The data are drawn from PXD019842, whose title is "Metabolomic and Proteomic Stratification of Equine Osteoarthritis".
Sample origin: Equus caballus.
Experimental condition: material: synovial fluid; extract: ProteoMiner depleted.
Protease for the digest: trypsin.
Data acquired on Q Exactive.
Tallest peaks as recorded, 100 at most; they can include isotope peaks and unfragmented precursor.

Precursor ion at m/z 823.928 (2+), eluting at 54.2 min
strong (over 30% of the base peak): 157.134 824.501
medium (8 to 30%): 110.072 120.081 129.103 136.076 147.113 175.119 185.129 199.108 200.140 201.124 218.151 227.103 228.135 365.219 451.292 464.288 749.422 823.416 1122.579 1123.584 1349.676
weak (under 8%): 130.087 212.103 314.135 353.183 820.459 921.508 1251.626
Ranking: {"ALNPESNTAGLDVFAK": "firm"}
Mods: none
Formula: C72H115N19O25
Theoretical neutral mass: 1645.8312 Da
Backbone bonds with an ion: 10 of 15
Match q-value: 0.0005
Protein's organism: Equus caballus
Peptide ends: one end was not made by the enzyme
Peak identities: y1 (147.113), y2 (218.151), y3 (365.219), y4 (464.288), y7 (749.422), y8 (820.459), y9 (921.508), y11 (1122.579), y12 (1251.626), b2 (185.129), y1-H2O (129.103), y1-NH3 (130.087), y2-H2O (200.140), y2-NH3 (201.124), a2 (157.134), internal PE-CO (199.108), internal NP (212.103), internal PE (227.103), internal LN (228.135), internal PES (314.135), imm. F (120.081), y11+i (1123.584)